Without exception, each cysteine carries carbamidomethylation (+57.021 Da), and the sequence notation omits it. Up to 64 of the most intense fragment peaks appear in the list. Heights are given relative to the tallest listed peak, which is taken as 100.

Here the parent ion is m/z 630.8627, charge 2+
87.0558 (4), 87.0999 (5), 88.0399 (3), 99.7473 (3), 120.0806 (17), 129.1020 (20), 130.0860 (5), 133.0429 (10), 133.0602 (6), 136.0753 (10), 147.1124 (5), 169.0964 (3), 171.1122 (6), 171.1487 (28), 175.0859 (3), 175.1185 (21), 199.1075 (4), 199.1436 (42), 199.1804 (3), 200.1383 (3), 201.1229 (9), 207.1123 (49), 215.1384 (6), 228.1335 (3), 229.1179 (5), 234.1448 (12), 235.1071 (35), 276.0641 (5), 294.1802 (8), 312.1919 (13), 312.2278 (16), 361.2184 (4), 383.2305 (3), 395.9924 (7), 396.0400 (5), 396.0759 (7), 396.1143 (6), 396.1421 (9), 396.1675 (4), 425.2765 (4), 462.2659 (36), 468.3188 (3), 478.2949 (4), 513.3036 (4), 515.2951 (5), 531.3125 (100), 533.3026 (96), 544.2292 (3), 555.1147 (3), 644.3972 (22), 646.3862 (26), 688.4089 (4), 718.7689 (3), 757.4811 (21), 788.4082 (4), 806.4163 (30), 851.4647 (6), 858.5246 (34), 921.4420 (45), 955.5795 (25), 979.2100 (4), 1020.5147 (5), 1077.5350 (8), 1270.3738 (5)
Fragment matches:
* 120.0806 = immonium F
* 129.1020 = y_1-H2O
* 130.0860 = y_1-NH3
* 147.1124 = y_1
* 207.1123 = a_2
* 234.1448 = y_2
* 235.1071 = b_2
* 294.1802 = int. PTL-H2O
* 312.1919 = int. PTL
* 383.2305 = int. APTL
* 425.2765 = int. PTLI
* 478.2949 = y_9 2+
* 513.3036 = y_5-H2O
* 531.3125 = y_5
* 644.3972 = y_6
* 757.4811 = y_7
* 858.5246 = y_8
* 955.5795 = y_9
Candidate sequences:
1. SFAPTLIPSISK, 0.99
Theoretical neutral mass: 1259.7125 Da
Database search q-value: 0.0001
Neutral mass: 1259.711 Da
Likely interfering peptide: VVILGGGDTGVDCIATSVR [z=3] - y_1 175.1185, b_2 199.1436, b_3 312.2278, y_3 361.2184, y_4 462.2659, y_5 533.3026, y_6 646.3862, y_7 806.4163, y_8 921.4420, y_9 1020.5147, y_10 1077.5350

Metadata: The sample analysed here came from Schistosoma mansoni. Sample details: material: esophageal fragment of adult worm; time: adult, 45 days after mouse infection. The proteins were cleaved with trypsin. Data were collected on Q Exactive HF.